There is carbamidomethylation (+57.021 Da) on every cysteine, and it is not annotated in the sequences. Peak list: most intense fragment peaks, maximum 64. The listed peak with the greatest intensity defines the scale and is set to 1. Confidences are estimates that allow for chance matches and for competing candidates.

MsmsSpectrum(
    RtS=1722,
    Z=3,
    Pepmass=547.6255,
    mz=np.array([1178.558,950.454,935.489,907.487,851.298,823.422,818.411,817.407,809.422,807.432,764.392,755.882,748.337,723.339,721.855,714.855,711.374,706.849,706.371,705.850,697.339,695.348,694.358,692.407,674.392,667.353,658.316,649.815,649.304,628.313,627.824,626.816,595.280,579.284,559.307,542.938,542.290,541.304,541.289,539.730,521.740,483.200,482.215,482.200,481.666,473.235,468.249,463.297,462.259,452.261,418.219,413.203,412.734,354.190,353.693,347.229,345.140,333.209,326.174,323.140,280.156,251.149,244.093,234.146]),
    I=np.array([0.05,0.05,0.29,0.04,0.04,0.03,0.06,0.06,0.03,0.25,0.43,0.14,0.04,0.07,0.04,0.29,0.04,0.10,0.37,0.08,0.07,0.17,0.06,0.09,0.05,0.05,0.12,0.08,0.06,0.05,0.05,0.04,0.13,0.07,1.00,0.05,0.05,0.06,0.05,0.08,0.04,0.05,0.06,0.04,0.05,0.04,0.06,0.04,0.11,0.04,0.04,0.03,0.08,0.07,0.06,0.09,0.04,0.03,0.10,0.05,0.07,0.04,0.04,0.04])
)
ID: IVLHTQDQFPDISK
Assignment confidence: very strong
Chemical formula: C74H117N19O23; Explained intensity: 64%; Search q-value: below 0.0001; Measured neutral mass: 1639.855 Da; Residues the ladder does not order: T5-Q6, S13-K14
Interpreted peaks: y2 at 234.146; QD internal at 244.093; LH internal at 251.149; y5^2 at 280.156; TQD internal at 345.140; y3 at 347.229; y6^2 at 353.693; PDIS internal at 413.203; y4 at 462.259; b4 at 463.297; b8^2 at 468.249; FPDI internal at 473.235; HTQD internal at 482.200; y5 at 559.307; y11-H2O^2 at 649.304; y11^2 at 658.316; b6-H2O at 674.392; b6 at 692.407; y12-H2O^2 at 705.850; y6 at 706.371; y12^2 at 714.855; y13-NH3^2 at 755.882; y13^2 at 764.392; b7 at 807.432; y7-NH3 at 817.407; b8 at 935.489; y10 at 1178.558

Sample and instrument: The sample originates from Flavobacterium sp. F52. The sample: material: whole cells; medium: minimal A medium with glucose. The digesting enzyme was trypsin. Tandem mass spectra were obtained on Orbitrap Fusion.